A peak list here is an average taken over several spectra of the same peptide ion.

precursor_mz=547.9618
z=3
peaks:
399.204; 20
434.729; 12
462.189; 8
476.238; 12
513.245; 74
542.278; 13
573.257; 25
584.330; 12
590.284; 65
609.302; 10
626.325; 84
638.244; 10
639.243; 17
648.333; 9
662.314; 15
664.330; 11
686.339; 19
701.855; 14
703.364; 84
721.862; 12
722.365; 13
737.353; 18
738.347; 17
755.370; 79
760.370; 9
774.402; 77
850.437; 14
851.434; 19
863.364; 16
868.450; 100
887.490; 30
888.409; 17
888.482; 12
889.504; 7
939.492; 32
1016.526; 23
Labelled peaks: 399.204: y3; 434.729: y7²⁺; 462.189: internal AFEN; 476.238: b4; 513.245: y4; 542.278: precursor-NH3³⁺; 573.257: b5-NH3; 590.284: b5; 609.302: y5-NH3; 626.325: y5; 648.333: y11²⁺; 686.339: b6-NH3; 703.364: b6; 721.862: y12²⁺; 722.365: y12²⁺+i; 737.353: y6-H2O; 738.347: y6-NH3; 755.370: y6; 774.402: b7; 850.437: y7-H2O; 851.434: y7-NH3; 868.450: y7; 887.490: b8; 888.482: b8+i; 939.492: y8; 1016.526: b9
Candidates, best first:
1. KAFENLALEINSHR, 99%
Mods: none
Chemical formula: C72H116N22O22
Share of listed intensity explained: 87%
Cleavages seen: 10 of 13

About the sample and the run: Material from Zea mays was analysed. Fragmentation = CID.